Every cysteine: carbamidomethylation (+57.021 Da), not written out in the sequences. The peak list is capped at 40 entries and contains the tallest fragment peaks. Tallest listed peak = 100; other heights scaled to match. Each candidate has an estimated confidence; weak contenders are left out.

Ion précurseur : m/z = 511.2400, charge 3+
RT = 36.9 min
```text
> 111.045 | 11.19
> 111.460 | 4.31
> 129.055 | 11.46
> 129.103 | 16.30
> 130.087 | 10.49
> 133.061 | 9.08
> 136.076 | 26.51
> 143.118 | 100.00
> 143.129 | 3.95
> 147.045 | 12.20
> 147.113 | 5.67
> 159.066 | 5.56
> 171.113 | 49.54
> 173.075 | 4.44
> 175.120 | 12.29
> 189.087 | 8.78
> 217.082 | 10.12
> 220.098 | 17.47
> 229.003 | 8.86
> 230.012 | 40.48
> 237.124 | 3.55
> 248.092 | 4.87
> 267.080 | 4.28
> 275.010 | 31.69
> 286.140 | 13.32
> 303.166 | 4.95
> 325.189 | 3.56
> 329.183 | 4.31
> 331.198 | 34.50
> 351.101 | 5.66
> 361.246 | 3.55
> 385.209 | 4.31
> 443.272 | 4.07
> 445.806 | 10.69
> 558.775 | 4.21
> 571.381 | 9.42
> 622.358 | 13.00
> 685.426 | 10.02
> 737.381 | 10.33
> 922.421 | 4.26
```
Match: [Carbamyl]-VDTYCLDYKPSK, fairly high
Modified residues: carbamylation on the N-terminus | Chemical formula: C67H102N16O23S | Calculated monoisotopic mass: 1530.7024 Da | Precursor mass error: -2.8 ppm | Backbone bonds with an ion: 4 of 11 | Protein's organism: Homo sapiens | Stretches of unproven order: V1-L6, Y8-K9, P10-S11
Peak labels:
331.198: y3
136.076: immonium Y
129.103: y1-18
622.358: y5
130.087: y1-17
737.381: y6
147.113: y1
303.166: y5-17^2

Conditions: The analysed material came from Homo sapiens. Note that fragmentation was by HCD.